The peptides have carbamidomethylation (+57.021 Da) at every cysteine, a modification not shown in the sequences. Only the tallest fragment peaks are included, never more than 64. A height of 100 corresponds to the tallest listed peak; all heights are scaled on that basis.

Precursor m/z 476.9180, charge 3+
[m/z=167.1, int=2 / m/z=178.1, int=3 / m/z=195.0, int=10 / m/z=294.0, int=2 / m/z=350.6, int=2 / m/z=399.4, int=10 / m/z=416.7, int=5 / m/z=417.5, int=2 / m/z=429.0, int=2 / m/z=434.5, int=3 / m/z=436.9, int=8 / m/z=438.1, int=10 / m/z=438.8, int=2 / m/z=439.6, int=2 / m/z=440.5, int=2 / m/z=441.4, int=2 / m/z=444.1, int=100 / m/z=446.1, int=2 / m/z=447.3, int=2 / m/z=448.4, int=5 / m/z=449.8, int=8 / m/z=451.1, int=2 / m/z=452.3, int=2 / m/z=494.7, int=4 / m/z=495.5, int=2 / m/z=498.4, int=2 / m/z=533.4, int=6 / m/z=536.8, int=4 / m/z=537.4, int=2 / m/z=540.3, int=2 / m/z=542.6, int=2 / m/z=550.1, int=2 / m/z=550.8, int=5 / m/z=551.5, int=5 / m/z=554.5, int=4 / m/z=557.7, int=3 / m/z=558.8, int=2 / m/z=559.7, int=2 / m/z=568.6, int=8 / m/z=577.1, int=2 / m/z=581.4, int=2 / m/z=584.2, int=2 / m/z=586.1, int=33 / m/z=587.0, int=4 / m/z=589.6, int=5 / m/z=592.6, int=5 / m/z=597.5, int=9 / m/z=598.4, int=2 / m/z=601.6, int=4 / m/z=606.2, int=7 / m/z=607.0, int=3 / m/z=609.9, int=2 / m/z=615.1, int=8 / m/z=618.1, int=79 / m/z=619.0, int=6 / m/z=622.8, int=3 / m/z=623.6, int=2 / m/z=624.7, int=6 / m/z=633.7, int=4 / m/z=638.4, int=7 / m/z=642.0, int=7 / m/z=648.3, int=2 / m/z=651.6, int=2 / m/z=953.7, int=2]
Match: GHGLRPVDVGFM[Oxidation]K
Posterior probability: 98%
PTMs: oxidation on M12; Molecular formula: C63H101N19O17S; Theoretical neutral mass: 1427.7344 Da; Error: -1.5 ppm; Matched intensity: 26%; Cleavages seen: 4 of 12; Measured neutral mass: 1427.732 Da; Termini: one end was not made by the enzyme
Fragment annotation: 195.0 b2, 416.7 b8 2+, 494.7 b10 2+, 597.5 y5, 598.4 y5 isotope, 618.1 y11 2+, 642.0 b12 2+

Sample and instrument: The sample was taken from Rattus norvegicus. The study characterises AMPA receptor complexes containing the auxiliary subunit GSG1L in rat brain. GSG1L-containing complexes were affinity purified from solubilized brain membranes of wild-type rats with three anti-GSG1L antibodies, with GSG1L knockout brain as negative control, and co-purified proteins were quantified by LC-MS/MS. Sample details: material: brain membranes; extract: affinity purified protein complexes, in-gel tryptic digest. Proteolysis: trypsin. For these measurements the instrument was LTQ Orbitrap Elite. Fragment tolerance: 0.5 m/z.